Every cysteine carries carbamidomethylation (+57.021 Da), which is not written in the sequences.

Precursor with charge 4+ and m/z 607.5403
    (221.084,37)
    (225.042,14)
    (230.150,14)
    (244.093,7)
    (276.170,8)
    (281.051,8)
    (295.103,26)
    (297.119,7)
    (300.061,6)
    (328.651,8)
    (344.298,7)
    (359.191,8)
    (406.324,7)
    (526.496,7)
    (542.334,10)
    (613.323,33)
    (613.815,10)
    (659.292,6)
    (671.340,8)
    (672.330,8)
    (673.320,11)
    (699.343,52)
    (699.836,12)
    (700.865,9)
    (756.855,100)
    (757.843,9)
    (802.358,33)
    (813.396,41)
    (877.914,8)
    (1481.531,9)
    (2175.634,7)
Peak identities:
276.17 → y2 +TR
613.32 → y10++
699.34 → y12++ +GD
756.86 → y13++ +D
813.40 → y14++ +I
877.91 → y15++ +E
230.15 → b2 +TK
359.19 → b3 +E
673.32 → b6 +ANE
802.36 → b7 +E
328.65 → b6-NH3++
244.09 → internal NE
Candidates, best first:
* TKEANEEIDGDERPETSHLTR (confidence 0.90)
Chemical formula: C98H159N31O41
Mass error: +0.5 ppm
Backbone bonds with an ion: 8 of 20
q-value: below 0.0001
Order not fixed by the main ion series: T1-K2, A4-E6, G10-D11, E12-L19, T20-R21

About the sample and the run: Sample source (organism): Escherichia coli. Recorded for this sample: strain: K-12; material: cell pellet; medium: M9 minimal medium with glucose. Digestion was done with trypsin. The instrument was Q Exactive Plus, and the fragmentation method was HCD.